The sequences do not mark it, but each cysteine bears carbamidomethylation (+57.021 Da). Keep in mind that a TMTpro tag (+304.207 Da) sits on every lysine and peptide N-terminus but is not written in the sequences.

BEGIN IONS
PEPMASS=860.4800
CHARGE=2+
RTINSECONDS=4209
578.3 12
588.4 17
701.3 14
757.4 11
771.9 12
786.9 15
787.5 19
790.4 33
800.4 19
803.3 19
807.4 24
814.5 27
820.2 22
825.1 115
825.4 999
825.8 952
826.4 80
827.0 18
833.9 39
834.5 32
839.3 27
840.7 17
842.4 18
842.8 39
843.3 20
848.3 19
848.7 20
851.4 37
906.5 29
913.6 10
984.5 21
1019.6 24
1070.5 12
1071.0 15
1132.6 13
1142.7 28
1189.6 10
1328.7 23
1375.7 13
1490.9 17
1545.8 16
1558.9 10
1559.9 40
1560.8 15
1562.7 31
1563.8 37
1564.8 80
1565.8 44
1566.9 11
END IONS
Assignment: SGESAAVLLGGEAVR [0.90]
PTMs: only the fixed ones
Molecular formula: C67[13C]7H127N19[15N]2O25
Precursor error: -1.9 ppm
Organism: Streptomyces formicae
Precursor neutral mass: 1718.945 Da
Order taken from the database: G2-E3, S4-A5, G10-E12, A13-R15
Labelled peaks: 588.4 = y6+, 814.5 = y8+, 984.5 = y10+, 1142.7 = y12+, 1328.7 = y14+, 807.4 = b6+, 906.5 = b7+, 1019.6 = b8+, 1375.7 = b12+, 790.4 = b6-NH3+, 851.4 = precursor-H2O++

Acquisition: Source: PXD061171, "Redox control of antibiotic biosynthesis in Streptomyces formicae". The sample comes from Streptomyces formicae. Conditions of this sample: material: whole-cell biomass; medium: SFM agar; time: 5 days growth. The enzyme used for digestion was trypsin. Acquisition details: instrument Orbitrap Eclipse, fragmentation CID. Fragment tolerance: 0.5 m/z.